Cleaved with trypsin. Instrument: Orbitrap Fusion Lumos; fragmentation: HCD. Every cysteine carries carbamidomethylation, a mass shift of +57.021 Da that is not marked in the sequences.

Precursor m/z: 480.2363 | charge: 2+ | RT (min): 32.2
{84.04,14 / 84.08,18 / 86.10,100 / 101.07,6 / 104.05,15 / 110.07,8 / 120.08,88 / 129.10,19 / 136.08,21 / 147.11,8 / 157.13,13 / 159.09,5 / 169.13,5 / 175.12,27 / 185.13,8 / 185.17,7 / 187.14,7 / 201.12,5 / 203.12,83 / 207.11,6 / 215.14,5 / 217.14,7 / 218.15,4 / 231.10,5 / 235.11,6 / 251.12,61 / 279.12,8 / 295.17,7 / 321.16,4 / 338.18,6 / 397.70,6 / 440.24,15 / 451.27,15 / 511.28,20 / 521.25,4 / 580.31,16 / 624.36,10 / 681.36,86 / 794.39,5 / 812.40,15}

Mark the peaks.
y1 175.12
y2 338.18
y3 451.27
y4 580.31
y5 681.36
y6 812.40
b2 279.12
y2-NH3 321.16
y6-H2O 794.39
y6-H2O++ 397.70
a2 251.12
internal TE 231.10
E-H2O immonium 84.04
L/I immonium 86.10
M immonium 104.05
F immonium 120.08
Y immonium 136.08

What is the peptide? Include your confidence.
FMTELYR, 0.99